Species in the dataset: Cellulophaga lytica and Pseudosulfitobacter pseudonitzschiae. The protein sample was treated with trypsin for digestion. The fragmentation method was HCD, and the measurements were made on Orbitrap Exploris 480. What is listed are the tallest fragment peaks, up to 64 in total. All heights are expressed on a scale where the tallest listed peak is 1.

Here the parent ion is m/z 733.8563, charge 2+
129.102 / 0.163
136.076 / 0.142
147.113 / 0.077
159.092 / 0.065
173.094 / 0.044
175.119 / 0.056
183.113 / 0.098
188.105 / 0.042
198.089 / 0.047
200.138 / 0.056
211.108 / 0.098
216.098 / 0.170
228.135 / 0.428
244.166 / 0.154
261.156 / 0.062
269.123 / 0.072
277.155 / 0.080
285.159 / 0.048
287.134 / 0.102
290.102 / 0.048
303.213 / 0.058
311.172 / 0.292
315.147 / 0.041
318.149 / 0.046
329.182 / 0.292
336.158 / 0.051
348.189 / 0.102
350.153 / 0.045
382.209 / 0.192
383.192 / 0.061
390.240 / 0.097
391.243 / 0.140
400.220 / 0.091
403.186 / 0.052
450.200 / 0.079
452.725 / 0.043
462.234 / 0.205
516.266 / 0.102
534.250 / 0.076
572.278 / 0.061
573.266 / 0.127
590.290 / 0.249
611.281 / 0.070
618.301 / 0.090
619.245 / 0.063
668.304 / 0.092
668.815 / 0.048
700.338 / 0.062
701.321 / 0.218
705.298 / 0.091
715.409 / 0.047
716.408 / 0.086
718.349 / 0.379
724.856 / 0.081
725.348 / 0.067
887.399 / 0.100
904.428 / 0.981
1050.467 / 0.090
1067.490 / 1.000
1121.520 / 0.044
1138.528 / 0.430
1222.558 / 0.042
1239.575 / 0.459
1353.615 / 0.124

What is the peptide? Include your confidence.
INTAYWQQNSNK
Reliability: high

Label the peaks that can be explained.
129.10 -> y1-H2O, 136.08 -> imm Y, 147.11 -> y1, 159.09 -> imm W, 173.09 -> internal TA, 188.11 -> internal NT-CO, 198.09 -> internal NT-H2O, 200.14 -> a2, 211.11 -> b2-NH3, 216.10 -> internal NT, 228.14 -> b2, 261.16 -> y2, 269.12 -> internal NTA-H2O, 287.13 -> internal NTA, 311.17 -> b3-H2O, 315.15 -> internal WQ, 329.18 -> b3, 336.16 -> internal TAY, 348.19 -> y3, 350.15 -> internal YW, 382.21 -> b4-H2O, 383.19 -> b4-NH3, 400.22 -> b4, 450.20 -> internal NTAY, 462.23 -> y4, 534.25 -> y8++, 572.28 -> y5-H2O, 573.27 -> y5-NH3, 590.29 -> y5, 611.28 -> y10-H2O++, 668.30 -> y11-H2O++, 700.34 -> y6-H2O, 701.32 -> y6-NH3, 718.35 -> y6, 724.86 -> precursor-H2O++, 725.35 -> precursor-NH3++, 887.40 -> y7-NH3, 904.43 -> y7, 1050.47 -> y8-NH3, 1067.49 -> y8, 1138.53 -> y9, 1222.56 -> y10-NH3, 1239.58 -> y10, 1353.62 -> y11

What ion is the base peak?
m/z 1067.490 is y8: the last 8 residues (YWQQNSNK), charge 1+.